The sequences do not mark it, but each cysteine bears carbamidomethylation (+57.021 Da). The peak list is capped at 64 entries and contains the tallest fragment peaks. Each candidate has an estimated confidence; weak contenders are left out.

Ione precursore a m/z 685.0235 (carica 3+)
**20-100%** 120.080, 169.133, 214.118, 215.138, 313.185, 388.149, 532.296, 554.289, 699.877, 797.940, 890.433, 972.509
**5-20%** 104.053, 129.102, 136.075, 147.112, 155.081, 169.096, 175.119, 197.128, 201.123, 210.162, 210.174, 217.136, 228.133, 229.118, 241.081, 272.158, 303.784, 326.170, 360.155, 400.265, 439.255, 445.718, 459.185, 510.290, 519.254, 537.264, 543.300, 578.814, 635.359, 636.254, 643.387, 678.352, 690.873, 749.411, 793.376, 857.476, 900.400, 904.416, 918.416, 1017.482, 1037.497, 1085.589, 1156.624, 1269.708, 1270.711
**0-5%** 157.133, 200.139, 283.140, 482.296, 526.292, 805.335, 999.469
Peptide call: (pyro)-QEFAPVELAIDVDKDKPR (prob. 99%)
Theoretical neutral mass: 2052.0528 Da; Error: -2.0 ppm; Bond coverage: 13 of 17; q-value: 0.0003; Protein: Titin-like isoform X3 (LOC116288075, A0A6P8HDK5)
Ions assigned: immonium F (120.080), int(AP) (169.096), int(PV-CO) (169.133), y1 (175.119), int(PV) (197.128), int(VE-CO) (201.123), int(VE) (229.118), b2 (241.081), int(PVE) (326.170), a3 (360.155), b3 (388.149), y3 (400.265), int(PVEL) (439.255), b4 (459.185), int(PVELA) (510.290), y9(2+) (543.300), y10(2+) (578.814), y11(2+) (635.359), y5 (643.387), y12-H2O(2+) (690.873), y12(2+) (699.877), y13(2+) (749.411), y14(2+) (797.940), y7 (857.476), y8 (972.509), y9 (1085.589), y10 (1156.624), y11 (1269.708), y11 isotope (1270.711)

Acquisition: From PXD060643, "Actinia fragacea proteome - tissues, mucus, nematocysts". The material is from Actinia fragacea. The sample: extract: SDT buffer protein extract, trypsin digest. Enzymatic digestion was performed using trypsin. Instrument used: Q Exactive HF. Fragmentation used: HCD.